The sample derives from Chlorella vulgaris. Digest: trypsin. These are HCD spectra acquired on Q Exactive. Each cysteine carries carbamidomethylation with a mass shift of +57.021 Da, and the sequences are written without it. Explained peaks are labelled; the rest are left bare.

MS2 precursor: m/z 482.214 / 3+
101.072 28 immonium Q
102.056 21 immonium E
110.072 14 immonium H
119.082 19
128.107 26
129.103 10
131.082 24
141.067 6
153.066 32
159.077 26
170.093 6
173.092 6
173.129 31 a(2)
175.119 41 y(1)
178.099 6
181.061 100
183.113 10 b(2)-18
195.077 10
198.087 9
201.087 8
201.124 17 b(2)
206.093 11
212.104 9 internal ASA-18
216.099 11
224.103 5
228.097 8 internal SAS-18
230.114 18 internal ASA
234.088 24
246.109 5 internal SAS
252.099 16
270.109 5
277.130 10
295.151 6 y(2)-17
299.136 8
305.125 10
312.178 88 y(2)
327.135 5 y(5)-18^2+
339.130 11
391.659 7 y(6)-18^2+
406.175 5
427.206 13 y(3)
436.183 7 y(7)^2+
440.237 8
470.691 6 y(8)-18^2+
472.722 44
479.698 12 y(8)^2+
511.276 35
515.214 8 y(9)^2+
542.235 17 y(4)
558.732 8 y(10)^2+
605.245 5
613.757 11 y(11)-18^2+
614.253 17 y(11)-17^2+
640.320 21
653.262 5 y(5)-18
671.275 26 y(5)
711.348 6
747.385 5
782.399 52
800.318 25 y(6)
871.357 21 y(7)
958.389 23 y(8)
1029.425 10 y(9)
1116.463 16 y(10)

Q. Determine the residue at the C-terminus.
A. R, arginine.

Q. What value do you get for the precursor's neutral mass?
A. (m/z − 1.00728) × 3 = 1443.620 Da.

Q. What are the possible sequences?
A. VTQSASAEEDDHR - 0.99

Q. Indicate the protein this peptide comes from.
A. HVA22-like protein (D9Q98_004730, A0A9D4TQH2), residues 162 to 174.